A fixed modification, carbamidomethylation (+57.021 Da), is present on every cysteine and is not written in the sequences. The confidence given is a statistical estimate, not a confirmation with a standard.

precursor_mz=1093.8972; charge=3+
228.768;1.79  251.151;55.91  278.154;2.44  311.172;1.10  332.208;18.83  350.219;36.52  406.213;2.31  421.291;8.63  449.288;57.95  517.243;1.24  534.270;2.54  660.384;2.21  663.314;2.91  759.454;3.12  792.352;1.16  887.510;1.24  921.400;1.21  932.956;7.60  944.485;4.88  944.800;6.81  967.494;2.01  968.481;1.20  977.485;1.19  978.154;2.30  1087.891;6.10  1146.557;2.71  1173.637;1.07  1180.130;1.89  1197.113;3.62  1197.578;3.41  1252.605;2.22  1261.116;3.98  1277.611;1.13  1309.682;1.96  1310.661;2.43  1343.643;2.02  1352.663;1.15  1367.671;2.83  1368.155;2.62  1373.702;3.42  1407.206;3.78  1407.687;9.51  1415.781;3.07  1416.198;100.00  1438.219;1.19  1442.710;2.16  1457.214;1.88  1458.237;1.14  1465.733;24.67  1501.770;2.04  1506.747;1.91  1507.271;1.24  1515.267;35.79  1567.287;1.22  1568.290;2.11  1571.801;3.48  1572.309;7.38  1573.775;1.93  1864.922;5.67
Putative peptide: HLVVPNVQTGQLEPLLSRFTEEEEQQMK 99%
Modified residues: none | Molecular formula: C143H231N39O47S | Monoisotopic mass: 3278.6605 Da | Precursor mass error: +2.8 ppm | Backbone bonds with an ion: 18 of 27 | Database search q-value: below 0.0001 | Source protein: Proline dehydrogenase 1, mitochondrial (Prodh, Q9WU79) | Organism: Mus musculus | Neutral mass: 3278.670 Da | Stretches of unproven order: G10-Q11, L12-E13, P14-E21
Fragment annotation: 251.151 b(2), 278.154 y(2), 311.172 internal VPN, 332.208 b(3)-H2O, 350.219 b(3), 406.213 y(3), 421.291 a(4), 449.288 b(4), 517.243 y(4)-NH3, 534.270 y(4), 660.384 b(6), 663.314 y(5), 759.454 b(7), 792.352 y(6), 887.510 b(8), 921.400 y(7), 932.956 y(15) 2+, 977.485 y(25) 3+, 1087.891 p-H2O 3+, 1146.557 y(19) 2+, 1173.637 b(11), 1252.605 y(21)-NH3 2+, 1261.116 y(21) 2+, 1310.661 y(22) 2+, 1367.671 y(23) 2+, 1373.702 b(24) 2+, 1407.206 y(24)-H2O 2+, 1407.687 y(24)-NH3 2+, 1416.198 y(24) 2+, 1457.214 y(25)-NH3 2+, 1465.733 y(25) 2+, 1501.770 b(26) 2+, 1506.747 y(26)-NH3 2+, 1515.267 y(26) 2+, 1567.287 b(27) 2+, 1571.801 y(27) 2+, 1572.309 y(27) 2+ iso1, 1864.922 y(15)

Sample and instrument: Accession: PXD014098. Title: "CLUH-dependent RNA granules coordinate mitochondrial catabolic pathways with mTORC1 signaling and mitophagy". Sample source (organism): Mus musculus. Recorded for this sample: material: primary hepatocytes; genotype: liver-specific Cluh knockout. Digested with trypsin. Fragmentation was carried out by HCD, with Q Exactive as the instrument.